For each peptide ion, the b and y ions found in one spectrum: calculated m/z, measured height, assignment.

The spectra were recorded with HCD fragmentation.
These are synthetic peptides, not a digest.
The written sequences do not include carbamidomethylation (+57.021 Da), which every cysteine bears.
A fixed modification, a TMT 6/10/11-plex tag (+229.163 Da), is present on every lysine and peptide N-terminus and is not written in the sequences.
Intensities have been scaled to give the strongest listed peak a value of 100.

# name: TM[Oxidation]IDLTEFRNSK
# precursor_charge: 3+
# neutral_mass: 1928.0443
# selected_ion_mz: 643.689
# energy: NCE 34
331.2179  10 = b1
367.2296  2 = y4^2
376.2757  27 = y1
440.7637  98 = y5^2
463.3078  18 = y2
478.2533  4 = b2
505.2850  4 = y6^2
555.8089  4 = y7^2
577.3507  20 = y3
591.3373  4 = b3
612.3509  100 = y8^2
669.8644  8 = y9^2
676.8577  3 = b9^2
706.3643  19 = b4
726.4064  6 = y10^2
799.9241  2 = y11^2
819.4484  7 = b5
920.4960  2 = b6
1049.5386  6 = b7
END

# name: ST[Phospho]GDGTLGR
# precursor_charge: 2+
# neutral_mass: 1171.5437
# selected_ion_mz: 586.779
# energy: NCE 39
175.1190  53 = y1
232.1404  10 = y2
317.2022  13 = b1
345.2245  5 = y3
446.2722  4 = y4
498.2162  6 = b2
503.2936  100 = y5
618.3206  3 = y6
670.2646  10 = b4
675.3420  39 = y7
END

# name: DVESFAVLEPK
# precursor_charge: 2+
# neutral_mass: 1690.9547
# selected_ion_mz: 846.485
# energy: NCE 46
345.1971  100 = b1
376.2757  23 = y1
443.2840  2 = y6^2
444.2656  22 = b2
473.3285  56 = y2
573.3082  30 = b3
602.3711  2 = y3
660.3402  27 = b4
715.4551  2 = y4
807.4086  19 = b5
878.4457  21 = b6
977.5141  5 = b7
END